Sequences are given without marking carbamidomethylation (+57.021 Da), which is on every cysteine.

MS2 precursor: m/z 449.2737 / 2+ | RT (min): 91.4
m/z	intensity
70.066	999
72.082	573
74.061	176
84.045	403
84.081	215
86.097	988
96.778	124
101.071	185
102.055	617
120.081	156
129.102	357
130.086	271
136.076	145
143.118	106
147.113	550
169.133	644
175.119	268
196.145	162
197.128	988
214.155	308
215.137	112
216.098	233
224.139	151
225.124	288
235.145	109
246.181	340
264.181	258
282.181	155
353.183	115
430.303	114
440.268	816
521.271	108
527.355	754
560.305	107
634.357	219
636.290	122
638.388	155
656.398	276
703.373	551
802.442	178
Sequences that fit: {"QLEPALVK": 0.99}
Modified residues: none
Monoisotopic mass: 896.5331 Da
Precursor mass error: -0.3 ppm
Backbone bonds with an ion: 5 of 7
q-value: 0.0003
Order taken from the database: Q1-L2, A5-L6
Ion assignments:
imm P 70.066
imm V 72.082
imm E-H2O 84.045
imm K-NH3 84.081
imm L/I 86.097
a1 101.071
imm E 102.055
y1-H2O 129.102
y1-NH3 130.086
y1 147.113
a2 214.155
b2-H2O 224.139
b2-NH3 225.124
y2 246.181
y5^2+ 264.181
int PAL 282.181
b3-H2O 353.183
y4 430.303
prec-H2O^2+ 440.268
b5-H2O 521.271
y5 527.355
b6-H2O 634.357
y6-H2O 638.388
y6 656.398

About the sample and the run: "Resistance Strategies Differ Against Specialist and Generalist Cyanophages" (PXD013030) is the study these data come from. Sample conditions: organism: Synechococcus; treatment: cyanophage infection. Proteins were subjected to digestion with trypsin. Mass spectrometer Q Exactive, fragmentation HCD.